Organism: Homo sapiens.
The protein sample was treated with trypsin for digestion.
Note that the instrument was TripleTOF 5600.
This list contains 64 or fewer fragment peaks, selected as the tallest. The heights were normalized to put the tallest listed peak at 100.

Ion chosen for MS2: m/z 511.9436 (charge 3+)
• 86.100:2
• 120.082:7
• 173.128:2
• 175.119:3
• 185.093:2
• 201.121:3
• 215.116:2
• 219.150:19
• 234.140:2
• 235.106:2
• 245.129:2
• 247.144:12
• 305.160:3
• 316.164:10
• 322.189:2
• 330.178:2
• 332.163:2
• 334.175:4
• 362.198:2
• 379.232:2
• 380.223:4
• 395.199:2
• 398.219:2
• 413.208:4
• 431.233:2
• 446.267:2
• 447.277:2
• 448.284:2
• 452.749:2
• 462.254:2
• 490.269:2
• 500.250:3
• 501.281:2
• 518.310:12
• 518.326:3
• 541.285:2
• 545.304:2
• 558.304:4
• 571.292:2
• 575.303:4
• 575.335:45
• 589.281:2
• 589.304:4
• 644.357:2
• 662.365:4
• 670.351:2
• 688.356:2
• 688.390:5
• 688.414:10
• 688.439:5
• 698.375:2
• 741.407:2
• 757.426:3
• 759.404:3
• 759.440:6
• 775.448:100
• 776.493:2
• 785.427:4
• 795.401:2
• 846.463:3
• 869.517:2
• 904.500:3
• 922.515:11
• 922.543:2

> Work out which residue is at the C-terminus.
The residue is lysine (K).

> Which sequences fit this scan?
{"SPFSVAVSPSLDLSK": 0.99}

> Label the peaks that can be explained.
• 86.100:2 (unassigned)
• 120.082:7 (imm. F)
• 173.128:2 (unassigned)
• 175.119:3 (unassigned)
• 185.093:2 (b2)
• 201.121:3 (unassigned)
• 215.116:2 (unassigned)
• 219.150:19 (unassigned)
• 234.140:2 (unassigned)
• 235.106:2 (unassigned)
• 245.129:2 (unassigned)
• 247.144:12 (unassigned)
• 305.160:3 (unassigned)
• 316.164:10 (unassigned)
• 322.189:2 (unassigned)
• 330.178:2 (unassigned)
• 332.163:2 (b3)
• 334.175:4 (unassigned)
• 362.198:2 (unassigned)
• 379.232:2 (unassigned)
• 380.223:4 (y7^2)
• 395.199:2 (unassigned)
• 398.219:2 (unassigned)
• 413.208:4 (internal PSLD)
• 431.233:2 (internal PFSV)
• 446.267:2 (unassigned)
• 447.277:2 (unassigned)
• 448.284:2 (unassigned)
• 452.749:2 (unassigned)
• 462.254:2 (y4)
• 490.269:2 (unassigned)
• 500.250:3 (b5-18)
• 501.281:2 (unassigned)
• 518.310:12 (unassigned)
• 518.326:3 (unassigned)
• 541.285:2 (unassigned)
• 545.304:2 (unassigned)
• 558.304:4 (y5-17)
• 571.292:2 (b6-18)
• 575.303:4 (unassigned)
• 575.335:45 (y5)
• 589.281:2 (unassigned)
• 589.304:4 (b6)
• 644.357:2 (y6-18)
• 662.365:4 (y6)
• 670.351:2 (b7-18)
• 688.356:2 (b7)
• 688.390:5 (unassigned)
• 688.414:10 (unassigned)
• 688.439:5 (unassigned)
• 698.375:2 (unassigned)
• 741.407:2 (y7-18)
• 757.426:3 (unassigned)
• 759.404:3 (unassigned)
• 759.440:6 (y7)
• 775.448:100 (unassigned)
• 776.493:2 (unassigned)
• 785.427:4 (unassigned)
• 795.401:2 (unassigned)
• 846.463:3 (y8)
• 869.517:2 (unassigned)
• 904.500:3 (unassigned)
• 922.515:11 (unassigned)
• 922.543:2 (unassigned)